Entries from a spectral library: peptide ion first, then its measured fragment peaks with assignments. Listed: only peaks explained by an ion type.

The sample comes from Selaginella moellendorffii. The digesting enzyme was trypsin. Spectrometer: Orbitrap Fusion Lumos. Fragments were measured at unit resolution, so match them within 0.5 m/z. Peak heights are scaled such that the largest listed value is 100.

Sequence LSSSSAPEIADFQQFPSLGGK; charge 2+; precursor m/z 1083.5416
558.40 = 41 (y6)
559.49 = 12 (y6 13C)
705.52 = 23 (y7)
817.87 = 27 (y15²⁺)
833.83 = 15 (y8)
853.12 = 15 (y16²⁺)
961.69 = 19 (y9)
983.95 = 14 (y19²⁺)
1108.89 = 19 (y10)
1109.81 = 12 (y10 13C)
1223.95 = 32 (y11)
1224.84 = 18 (y11 13C)
1294.85 = 49 (y12)
1295.91 = 39 (y12 13C)
1407.98 = 12 (y13)
1609.03 = 18 (b15)
1610.15 = 12 (b15 13C)
1634.13 = 100 (y15)
1635.11 = 72 (y15 13C)
Probability: 0.99

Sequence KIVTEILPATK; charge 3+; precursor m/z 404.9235
208.77 = 18 (y4²⁺)
265.50 = 11 (y5²⁺)
277.35 = 10 (b5-H2O²⁺)
301.31 = 10 (y3-H2O)
321.88 = 14 (y6²⁺)
342.83 = 23 (b6²⁺)
390.37 = 16 (b7-H2O²⁺)
416.37 = 100 (y4)
417.40 = 27 (y4 13C)
529.50 = 30 (y5)
530.44 = 10 (y5 13C)
571.45 = 28 (b5)
572.38 = 11 (b5 13C)
642.58 = 15 (y6)
684.59 = 80 (b6)
685.61 = 29 (b6 13C)
797.71 = 15 (b7)
Probability: 0.99

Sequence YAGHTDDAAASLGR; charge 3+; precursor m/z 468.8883
232.20 = 14 (y2)
345.33 = 24 (y3)
416.36 = 26 (b8²⁺)
432.39 = 71 (y4)
433.40 = 15 (y4 13C)
438.41 = 11 (y9²⁺)
442.77 = 19 (b9-H2O²⁺)
451.79 = 100 (b9²⁺)
478.39 = 11 (b10-H2O²⁺)
485.36 = 13 (y5-H2O)
487.43 = 54 (b10²⁺)
503.43 = 69 (y5)
504.41 = 19 (y5 13C)
521.96 = 27 (b11-H2O²⁺)
530.97 = 26 (b11²⁺)
574.46 = 15 (y6)
578.49 = 26 (b12-H2O²⁺)
586.10 = 12 (y12²⁺)
831.52 = 26 (b8)
832.59 = 13 (b8 13C)
902.57 = 21 (b9)
903.49 = 11 (b9 13C)
Probability: 0.99